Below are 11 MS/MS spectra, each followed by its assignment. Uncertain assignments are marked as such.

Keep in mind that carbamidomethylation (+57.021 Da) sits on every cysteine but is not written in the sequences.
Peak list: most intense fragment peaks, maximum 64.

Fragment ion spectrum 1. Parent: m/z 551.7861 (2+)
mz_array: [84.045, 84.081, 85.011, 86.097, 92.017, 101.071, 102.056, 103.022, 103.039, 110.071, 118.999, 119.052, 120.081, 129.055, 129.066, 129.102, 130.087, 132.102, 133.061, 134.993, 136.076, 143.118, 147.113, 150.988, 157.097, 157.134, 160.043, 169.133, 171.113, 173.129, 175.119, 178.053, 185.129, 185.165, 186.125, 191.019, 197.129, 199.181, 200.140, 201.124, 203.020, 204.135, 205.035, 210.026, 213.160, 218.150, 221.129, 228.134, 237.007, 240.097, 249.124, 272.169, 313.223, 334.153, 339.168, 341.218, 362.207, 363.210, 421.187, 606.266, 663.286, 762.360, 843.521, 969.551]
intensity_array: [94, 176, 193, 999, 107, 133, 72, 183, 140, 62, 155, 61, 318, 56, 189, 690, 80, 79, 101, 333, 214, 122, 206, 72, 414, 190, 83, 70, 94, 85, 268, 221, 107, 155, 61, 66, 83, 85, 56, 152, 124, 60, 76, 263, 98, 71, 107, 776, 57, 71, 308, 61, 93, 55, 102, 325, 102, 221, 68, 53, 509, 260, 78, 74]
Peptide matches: {"(+43.01)-IALVGANGCGK": "90%"}
Precursor mass error: -2.2 ppm
Share of listed intensity explained: 52%
Bond coverage: 8 of 10
Organism: Saccharomyces cerevisiae
Ions assigned:
| m/z | ion |
|---|---|
| 147.113 | y1 |
| 204.135 | y2 |
| 421.187 | y4 |
| 606.266 | y6 |
| 663.286 | y7 |
| 762.360 | y8 |
| 157.097 | b1 |
| 228.134 | b2 |
| 341.218 | b3 |
| 130.087 | y1-NH3 |
| 186.125 | y2-H2O |
| 129.102 | a1 |
| 200.140 | a2 |
| 313.223 | a3 |
| 101.071 | int GA-CO |
| 129.066 | int GA |
| 157.134 | int AL-CO |
| 185.129 | int AL |
| 185.165 | int LV-CO |
| 213.160 | int LV |
| 84.081 | imm K-NH3 |
| 86.097 | imm L/I |

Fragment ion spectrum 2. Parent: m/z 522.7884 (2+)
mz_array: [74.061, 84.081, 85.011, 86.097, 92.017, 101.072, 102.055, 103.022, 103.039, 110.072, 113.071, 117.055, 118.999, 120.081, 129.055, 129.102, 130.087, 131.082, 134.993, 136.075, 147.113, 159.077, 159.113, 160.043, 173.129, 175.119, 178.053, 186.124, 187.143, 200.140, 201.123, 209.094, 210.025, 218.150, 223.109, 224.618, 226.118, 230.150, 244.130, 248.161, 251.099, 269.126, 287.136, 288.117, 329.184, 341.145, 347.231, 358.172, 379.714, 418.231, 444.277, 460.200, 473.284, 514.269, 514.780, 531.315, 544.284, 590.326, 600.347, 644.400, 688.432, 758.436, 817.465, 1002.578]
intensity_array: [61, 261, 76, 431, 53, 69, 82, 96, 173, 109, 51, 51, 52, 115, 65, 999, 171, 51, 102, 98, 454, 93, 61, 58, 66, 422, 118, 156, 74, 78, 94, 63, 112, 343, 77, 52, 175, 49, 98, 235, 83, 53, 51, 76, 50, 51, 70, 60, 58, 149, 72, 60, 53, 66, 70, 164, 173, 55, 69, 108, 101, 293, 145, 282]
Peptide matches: {"(+43.01)-DKNLLAEAK": "90%"}
Precursor mass error: +1.1 ppm
Share of listed intensity explained: 46%
Bond coverage: 6 of 8
Organism: Saccharomyces cerevisiae
Ions assigned:
| m/z | ion |
|---|---|
| 147.113 | y1 |
| 218.150 | y2 |
| 418.231 | y4 |
| 531.315 | y5 |
| 644.400 | y6 |
| 758.436 | y7 |
| 287.136 | b2 |
| 514.269 | b4 |
| 129.102 | y1-H2O |
| 130.087 | y1-NH3 |
| 200.140 | y2-H2O |
| 201.123 | y2-NH3 |
| 329.184 | y3-H2O |
| 269.126 | b2-H2O |
| 84.081 | imm K-NH3 |
| 86.097 | imm L/I |
| 102.055 | imm E |

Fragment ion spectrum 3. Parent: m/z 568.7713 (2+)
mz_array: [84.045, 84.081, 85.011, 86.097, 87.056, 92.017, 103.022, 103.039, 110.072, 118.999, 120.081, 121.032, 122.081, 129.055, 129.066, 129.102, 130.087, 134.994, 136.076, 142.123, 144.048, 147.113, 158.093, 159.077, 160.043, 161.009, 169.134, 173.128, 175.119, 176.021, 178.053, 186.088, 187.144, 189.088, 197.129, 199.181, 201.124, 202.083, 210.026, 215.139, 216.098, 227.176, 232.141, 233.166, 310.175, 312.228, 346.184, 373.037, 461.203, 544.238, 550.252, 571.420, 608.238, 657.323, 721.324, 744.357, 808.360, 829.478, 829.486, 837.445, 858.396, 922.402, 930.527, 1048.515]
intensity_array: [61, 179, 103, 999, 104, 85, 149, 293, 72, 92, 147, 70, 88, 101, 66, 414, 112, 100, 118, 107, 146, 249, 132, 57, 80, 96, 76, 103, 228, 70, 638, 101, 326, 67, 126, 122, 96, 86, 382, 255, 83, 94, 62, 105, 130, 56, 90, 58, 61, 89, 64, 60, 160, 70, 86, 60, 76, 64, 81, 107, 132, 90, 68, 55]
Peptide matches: {"ITGGSW(+15.99)TENR": "35%"}
Ions assigned:
| m/z | ion |
|---|---|
| 175.119 | y1 |
| 721.324 | y5 |
| 808.360 | y6 |
| 922.402 | y8 |
| 215.139 | b2 |
| 158.093 | y1-NH3 |
| 197.129 | b2-H2O |
| 187.144 | a2 |
| 202.083 | int GGS |
| 216.098 | int TGG |
| 84.045 | imm E-H2O |
| 86.097 | imm L/I |
| 87.056 | imm N |

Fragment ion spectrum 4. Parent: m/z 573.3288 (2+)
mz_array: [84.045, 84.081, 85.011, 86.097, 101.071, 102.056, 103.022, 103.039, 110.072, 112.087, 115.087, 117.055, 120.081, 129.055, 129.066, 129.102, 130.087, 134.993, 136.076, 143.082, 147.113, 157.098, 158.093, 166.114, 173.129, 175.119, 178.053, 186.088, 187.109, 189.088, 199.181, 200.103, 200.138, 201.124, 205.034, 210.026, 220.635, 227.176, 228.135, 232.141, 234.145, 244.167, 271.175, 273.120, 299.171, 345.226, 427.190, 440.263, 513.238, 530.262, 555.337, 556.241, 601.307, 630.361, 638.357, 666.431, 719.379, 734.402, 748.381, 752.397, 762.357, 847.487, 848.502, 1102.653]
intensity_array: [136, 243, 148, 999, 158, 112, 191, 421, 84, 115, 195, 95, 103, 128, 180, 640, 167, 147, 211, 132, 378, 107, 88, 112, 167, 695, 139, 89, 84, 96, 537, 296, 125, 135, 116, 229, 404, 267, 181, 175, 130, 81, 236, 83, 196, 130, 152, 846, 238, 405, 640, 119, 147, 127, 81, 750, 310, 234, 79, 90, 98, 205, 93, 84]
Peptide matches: {"(+43.01)-VGVLSEDKKK": "45%"}
Ions assigned:
| m/z | ion |
|---|---|
| 147.113 | y1 |
| 734.402 | y6 |
| 847.487 | y7 |
| 143.082 | b1 |
| 200.103 | b2 |
| 299.171 | b3 |
| 129.102 | y1-H2O |
| 130.087 | y1-NH3 |
| 115.087 | a1 |
| 271.175 | a3 |
| 84.045 | imm E-H2O |
| 84.081 | imm K-NH3 |
| 86.097 | imm L/I |
| 102.056 | imm E |

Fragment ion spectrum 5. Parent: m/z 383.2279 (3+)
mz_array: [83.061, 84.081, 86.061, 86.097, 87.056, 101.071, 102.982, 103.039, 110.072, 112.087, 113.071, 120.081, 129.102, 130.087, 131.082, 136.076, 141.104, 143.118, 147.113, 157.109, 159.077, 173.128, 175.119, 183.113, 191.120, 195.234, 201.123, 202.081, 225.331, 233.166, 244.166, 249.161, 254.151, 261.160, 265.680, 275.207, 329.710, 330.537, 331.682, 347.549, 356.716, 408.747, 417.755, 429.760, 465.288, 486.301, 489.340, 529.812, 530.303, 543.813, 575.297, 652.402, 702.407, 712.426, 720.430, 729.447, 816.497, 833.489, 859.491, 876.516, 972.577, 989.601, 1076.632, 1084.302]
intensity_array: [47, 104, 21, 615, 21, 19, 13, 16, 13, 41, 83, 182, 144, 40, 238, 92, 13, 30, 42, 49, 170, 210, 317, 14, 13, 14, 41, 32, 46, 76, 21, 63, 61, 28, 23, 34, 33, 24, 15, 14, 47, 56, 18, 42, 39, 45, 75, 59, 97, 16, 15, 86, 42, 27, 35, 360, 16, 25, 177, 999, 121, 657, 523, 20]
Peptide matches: {"ASLFAQGK(+14.02)RR": "75%", "ASLFAQGKR(+14.02)R": "10%"}
Positional isomers that this scan does not fully resolve.
Organism: Saccharomyces cerevisiae
Ions assigned, assuming the first:
| m/z | ion |
|---|---|
| 175.119 | y1 |
| 265.680 | y4²⁺ |
| 329.710 | y5²⁺ |
| 729.447 | y6 |
| 876.516 | y7 |
| 989.601 | y8 |
| 330.537 | y8³⁺ |
| 1076.632 | y9 |
| 159.077 | b2 |
| 157.109 | y1-H2O |
| 712.426 | y6-NH3 |
| 356.716 | y6-NH3²⁺ |
| 859.491 | y7-NH3 |
| 972.577 | y8-NH3 |
| 529.812 | y9-H2O²⁺ |
| 530.303 | y9-NH3²⁺ |
| 254.151 | b3-H2O |
| 131.082 | a2 |
| 244.166 | a3 |
| 173.128 | int SL-CO |
| 183.113 | int SL-H2O |
| 201.123 | int SL |
| 233.166 | int LF-CO |
| 261.160 | int LF |
| 86.097 | imm L/I |
| 101.071 | imm Q |
| 112.087 | imm R-NH3 |
| 120.081 | imm F |

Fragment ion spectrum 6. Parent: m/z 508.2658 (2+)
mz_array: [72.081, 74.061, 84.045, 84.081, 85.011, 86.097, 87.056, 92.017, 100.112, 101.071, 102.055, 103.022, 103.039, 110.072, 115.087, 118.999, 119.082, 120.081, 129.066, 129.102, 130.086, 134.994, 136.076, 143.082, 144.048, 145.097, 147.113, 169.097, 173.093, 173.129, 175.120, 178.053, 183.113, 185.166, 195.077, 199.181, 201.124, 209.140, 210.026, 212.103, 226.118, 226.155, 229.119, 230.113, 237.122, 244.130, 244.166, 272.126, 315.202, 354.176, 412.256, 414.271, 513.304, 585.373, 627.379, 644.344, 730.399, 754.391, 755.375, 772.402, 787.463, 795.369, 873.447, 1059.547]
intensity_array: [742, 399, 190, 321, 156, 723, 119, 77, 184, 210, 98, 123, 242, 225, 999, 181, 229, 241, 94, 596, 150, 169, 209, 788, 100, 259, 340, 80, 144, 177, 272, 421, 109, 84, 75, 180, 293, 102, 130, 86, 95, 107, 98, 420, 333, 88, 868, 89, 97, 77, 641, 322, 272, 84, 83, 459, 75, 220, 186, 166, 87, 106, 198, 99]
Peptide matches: {"(+43.01)-VTQMTPAPK": "85%"}
Precursor mass error: +0.2 ppm
Share of listed intensity explained: 56%
Bond coverage: 8 of 8
Organism: Saccharomyces cerevisiae
Ions assigned:
| m/z | ion |
|---|---|
| 147.113 | y1 |
| 244.166 | y2 |
| 315.202 | y3 |
| 412.256 | y4 |
| 513.304 | y5 |
| 644.344 | y6 |
| 772.402 | y7 |
| 873.447 | y8 |
| 143.082 | b1 |
| 244.130 | b2 |
| 129.102 | y1-H2O |
| 130.086 | y1-NH3 |
| 226.155 | y2-H2O |
| 754.391 | y7-H2O |
| 755.375 | y7-NH3 |
| 226.118 | b2-H2O |
| 354.176 | b3-H2O |
| 115.087 | a1 |
| 169.097 | int PA |
| 212.103 | int TQ-H2O |
| 230.113 | int TQ |
| 72.081 | imm V |
| 74.061 | imm T |
| 84.045 | imm Q-NH3 |
| 84.081 | imm K-NH3 |
| 101.071 | imm Q |

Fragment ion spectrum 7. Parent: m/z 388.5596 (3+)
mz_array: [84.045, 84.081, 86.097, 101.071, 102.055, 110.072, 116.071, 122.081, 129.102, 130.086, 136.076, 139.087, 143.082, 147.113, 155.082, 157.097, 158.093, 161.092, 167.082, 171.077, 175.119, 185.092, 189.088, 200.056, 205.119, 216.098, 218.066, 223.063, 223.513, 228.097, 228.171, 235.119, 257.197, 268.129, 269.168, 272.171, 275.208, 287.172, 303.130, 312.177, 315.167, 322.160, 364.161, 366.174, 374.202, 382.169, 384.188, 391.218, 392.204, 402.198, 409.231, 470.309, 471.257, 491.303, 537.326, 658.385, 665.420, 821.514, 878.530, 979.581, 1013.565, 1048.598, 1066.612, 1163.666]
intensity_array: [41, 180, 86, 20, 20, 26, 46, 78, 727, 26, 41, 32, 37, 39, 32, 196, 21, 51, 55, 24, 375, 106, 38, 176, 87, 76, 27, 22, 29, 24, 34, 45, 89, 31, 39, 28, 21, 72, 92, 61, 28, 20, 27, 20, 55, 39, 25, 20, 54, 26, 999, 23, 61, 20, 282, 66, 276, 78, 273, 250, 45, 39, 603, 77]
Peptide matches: {"PSTGGVKKPHR": "99%"}
Precursor mass error: -0.1 ppm
Share of listed intensity explained: 70%
Bond coverage: 9 of 10
Organism: Saccharomyces cerevisiae
Ions assigned:
| m/z | ion |
|---|---|
| 175.119 | y1 |
| 312.177 | y2 |
| 409.231 | y3 |
| 205.119 | y3²⁺ |
| 537.326 | y4 |
| 269.168 | y4²⁺ |
| 665.420 | y5 |
| 821.514 | y7 |
| 878.530 | y8 |
| 979.581 | y9 |
| 1066.612 | y10 |
| 185.092 | b2 |
| 158.093 | y1-NH3 |
| 391.218 | y3-H2O |
| 392.204 | y3-NH3 |
| 1048.598 | y10-H2O |
| 167.082 | b2-H2O |
| 268.129 | b3-H2O |
| 382.169 | b5-H2O |
| 157.097 | a2 |
| 1163.666 | p |
| 161.092 | int ST-CO |
| 171.077 | int ST-H2O |
| 189.088 | int ST |
| 216.098 | int TGG |
| 228.171 | int VK |
| 235.119 | int PH |
| 257.197 | int KK |
| 303.130 | int STGG |
| 315.167 | int TGGV |
| 84.081 | imm K-NH3 |
| 110.072 | imm H |

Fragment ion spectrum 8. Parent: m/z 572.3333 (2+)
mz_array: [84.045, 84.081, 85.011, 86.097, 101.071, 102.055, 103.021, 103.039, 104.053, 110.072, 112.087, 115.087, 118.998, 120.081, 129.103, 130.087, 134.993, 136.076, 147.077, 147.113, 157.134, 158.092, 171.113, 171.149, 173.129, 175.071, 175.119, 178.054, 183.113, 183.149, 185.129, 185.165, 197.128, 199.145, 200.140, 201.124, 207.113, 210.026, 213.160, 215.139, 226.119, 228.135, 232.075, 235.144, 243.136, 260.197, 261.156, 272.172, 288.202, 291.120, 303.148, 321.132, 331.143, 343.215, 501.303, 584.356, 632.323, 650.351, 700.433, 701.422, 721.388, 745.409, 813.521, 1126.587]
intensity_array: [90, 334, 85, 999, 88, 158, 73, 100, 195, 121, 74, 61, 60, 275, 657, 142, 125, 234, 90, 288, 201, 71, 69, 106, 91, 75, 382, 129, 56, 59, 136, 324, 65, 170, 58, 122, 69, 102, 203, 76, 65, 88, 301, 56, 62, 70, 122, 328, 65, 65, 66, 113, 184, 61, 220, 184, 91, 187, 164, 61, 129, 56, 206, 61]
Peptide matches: {"(+43.01)-GMVLAKPGTVK": "80%"}
Ions assigned:
| m/z | ion |
|---|---|
| 147.113 | y1 |
| 501.303 | y5 |
| 700.433 | y7 |
| 813.521 | y8 |
| 232.075 | b2 |
| 331.143 | b3 |
| 129.103 | y1-H2O |
| 130.087 | y1-NH3 |
| 303.148 | a3 |
| 84.081 | imm K-NH3 |
| 86.097 | imm L/I |
| 104.053 | imm M |

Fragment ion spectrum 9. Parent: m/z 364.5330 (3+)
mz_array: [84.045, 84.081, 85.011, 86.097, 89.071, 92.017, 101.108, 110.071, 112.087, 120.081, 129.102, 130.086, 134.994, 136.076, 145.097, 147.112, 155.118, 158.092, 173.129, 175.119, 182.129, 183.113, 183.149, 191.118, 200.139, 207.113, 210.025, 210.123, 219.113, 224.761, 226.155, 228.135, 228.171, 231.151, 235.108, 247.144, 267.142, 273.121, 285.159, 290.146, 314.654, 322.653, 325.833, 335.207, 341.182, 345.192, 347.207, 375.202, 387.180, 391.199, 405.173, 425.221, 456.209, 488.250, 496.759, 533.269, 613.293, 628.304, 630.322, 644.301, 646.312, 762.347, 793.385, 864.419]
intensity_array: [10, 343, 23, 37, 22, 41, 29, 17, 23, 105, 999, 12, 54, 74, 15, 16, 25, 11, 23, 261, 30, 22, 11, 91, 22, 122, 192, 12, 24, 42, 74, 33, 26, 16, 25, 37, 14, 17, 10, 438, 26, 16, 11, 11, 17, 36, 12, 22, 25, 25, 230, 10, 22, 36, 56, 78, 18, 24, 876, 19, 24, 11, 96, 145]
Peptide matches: {"VKAFP(+15.99)KDDR": "50%"}
Ions assigned:
| m/z | ion |
|---|---|
| 175.119 | y1 |
| 290.146 | y2 |
| 405.173 | y3 |
| 533.269 | y4 |
| 267.142 | y4²⁺ |
| 646.312 | y5 |
| 793.385 | y6 |
| 864.419 | y7 |
| 496.759 | y8²⁺ |
| 228.171 | b2 |
| 158.092 | y1-NH3 |
| 273.121 | y2-NH3 |
| 628.304 | y5-H2O |
| 314.654 | y5-H2O²⁺ |
| 488.250 | y8-NH3²⁺ |
| 335.207 | b6-H2O²⁺ |
| 347.207 | int KAF |
| 84.081 | imm K-NH3 |
| 101.108 | imm K |
| 112.087 | imm R-NH3 |
| 120.081 | imm F |

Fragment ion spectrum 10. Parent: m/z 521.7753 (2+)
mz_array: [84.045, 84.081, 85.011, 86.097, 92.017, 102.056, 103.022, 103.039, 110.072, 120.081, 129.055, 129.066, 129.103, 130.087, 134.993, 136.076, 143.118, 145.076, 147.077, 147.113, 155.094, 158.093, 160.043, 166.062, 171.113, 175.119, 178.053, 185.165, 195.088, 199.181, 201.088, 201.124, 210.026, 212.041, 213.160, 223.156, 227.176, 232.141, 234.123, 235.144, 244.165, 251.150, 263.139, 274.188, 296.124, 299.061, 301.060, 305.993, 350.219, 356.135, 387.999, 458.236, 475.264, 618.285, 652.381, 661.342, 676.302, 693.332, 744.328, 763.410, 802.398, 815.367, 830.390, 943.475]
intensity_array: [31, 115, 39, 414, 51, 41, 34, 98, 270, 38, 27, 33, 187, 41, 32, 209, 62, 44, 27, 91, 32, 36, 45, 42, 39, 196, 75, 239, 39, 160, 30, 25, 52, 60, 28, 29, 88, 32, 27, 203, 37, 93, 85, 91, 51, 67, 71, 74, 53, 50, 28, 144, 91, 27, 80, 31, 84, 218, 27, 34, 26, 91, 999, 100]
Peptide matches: {"VIHW(+31.99)QATR": "90%"}
Precursor mass error: +0.5 ppm
Share of listed intensity explained: 51%
Bond coverage: 5 of 7
Organism: Saccharomyces cerevisiae
Ions assigned:
| m/z | ion |
|---|---|
| 175.119 | y1 |
| 475.264 | y4 |
| 693.332 | y5 |
| 830.390 | y6 |
| 943.475 | y7 |
| 213.160 | b2 |
| 350.219 | b3 |
| 158.093 | y1-NH3 |
| 458.236 | y4-NH3 |
| 676.302 | y5-NH3 |
| 185.165 | a2 |
| 223.156 | int IH-CO |
| 251.150 | int IH |
| 356.135 | int HW(+31.99) |
| 84.045 | imm Q-NH3 |
| 86.097 | imm L/I |
| 110.072 | imm H |

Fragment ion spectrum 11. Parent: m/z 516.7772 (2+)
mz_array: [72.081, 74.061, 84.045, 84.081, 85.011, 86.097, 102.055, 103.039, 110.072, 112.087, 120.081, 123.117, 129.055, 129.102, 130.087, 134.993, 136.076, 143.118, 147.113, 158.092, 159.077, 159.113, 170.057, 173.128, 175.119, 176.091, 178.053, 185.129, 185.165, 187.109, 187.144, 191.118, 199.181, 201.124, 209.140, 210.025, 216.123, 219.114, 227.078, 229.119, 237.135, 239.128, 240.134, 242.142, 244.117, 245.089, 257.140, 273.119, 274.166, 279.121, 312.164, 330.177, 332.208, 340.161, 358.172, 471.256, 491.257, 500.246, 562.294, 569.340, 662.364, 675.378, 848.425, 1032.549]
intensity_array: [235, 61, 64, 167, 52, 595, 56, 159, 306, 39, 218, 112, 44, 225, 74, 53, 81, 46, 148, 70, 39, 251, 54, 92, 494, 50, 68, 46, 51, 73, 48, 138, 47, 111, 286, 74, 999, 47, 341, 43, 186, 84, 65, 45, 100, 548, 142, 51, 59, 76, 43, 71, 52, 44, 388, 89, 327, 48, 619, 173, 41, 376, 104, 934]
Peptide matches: {"(+43.01)-GSGLIAGATSR": "85%"}
Precursor mass error: +3.7 ppm
Share of listed intensity explained: 47%
Bond coverage: 5 of 10
Organism: Saccharomyces cerevisiae
Ions assigned:
| m/z | ion |
|---|---|
| 175.119 | y1 |
| 491.257 | y5 |
| 562.294 | y6 |
| 675.378 | y7 |
| 245.089 | b3 |
| 358.172 | b4 |
| 471.256 | b5 |
| 158.092 | y1-NH3 |
| 170.057 | b2-H2O |
| 227.078 | b3-H2O |
| 340.161 | b4-H2O |
| 330.177 | a4 |
| 1032.549 | p |
| 74.061 | imm T |
| 86.097 | imm L/I |
| 112.087 | imm R-NH3 |

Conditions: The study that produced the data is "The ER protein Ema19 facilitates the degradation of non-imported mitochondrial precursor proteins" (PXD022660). The study's record names Chlamydomonas reinhardtii and Saccharomyces cerevisiae. Digestion protease: trypsin. The experiment used Q Exactive HF as its mass spectrometer. Fragment m/z values are singly charged equivalents where a charge could be assigned, and as recorded otherwise.